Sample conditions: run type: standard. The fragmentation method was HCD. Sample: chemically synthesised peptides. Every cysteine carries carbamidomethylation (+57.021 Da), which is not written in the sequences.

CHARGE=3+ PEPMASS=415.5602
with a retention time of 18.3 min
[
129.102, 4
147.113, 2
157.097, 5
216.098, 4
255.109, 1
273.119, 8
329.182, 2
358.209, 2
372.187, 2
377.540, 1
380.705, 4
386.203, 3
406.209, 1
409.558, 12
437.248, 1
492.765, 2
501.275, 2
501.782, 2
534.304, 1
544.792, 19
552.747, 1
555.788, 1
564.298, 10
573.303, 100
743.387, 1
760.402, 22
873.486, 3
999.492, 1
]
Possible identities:
  VGSQIPEKMQK	almost certain
Formula: C53H93N15O17S; Theoretical neutral mass: 1243.6595 Da; Mass error: -0.6 ppm; Explained intensity: 96%; Order taken from the database: P6-E7, M9-Q10
Interpreted peaks: 129.10 = a(2) | 147.11 = y(1) | 157.10 = b(2) | 216.10 = int(SQ) | 255.11 = int(GSQ-H2O) | 273.12 = int(GSQ) | 329.18 = int(SQI) | 372.19 = b(4) | 380.71 = y(6)++ | 386.20 = int(GSQI) | 406.21 = y(3) | 409.56 = parent-H2O+++ | 437.25 = y(7)++ | 492.77 = y(8)-NH3++ | 501.28 = y(8)++ | 534.30 = y(4) | 544.79 = y(9)++ | 564.30 = y(10)-H2O++ | 573.30 = y(10)++ | 760.40 = y(6) | 873.49 = y(7)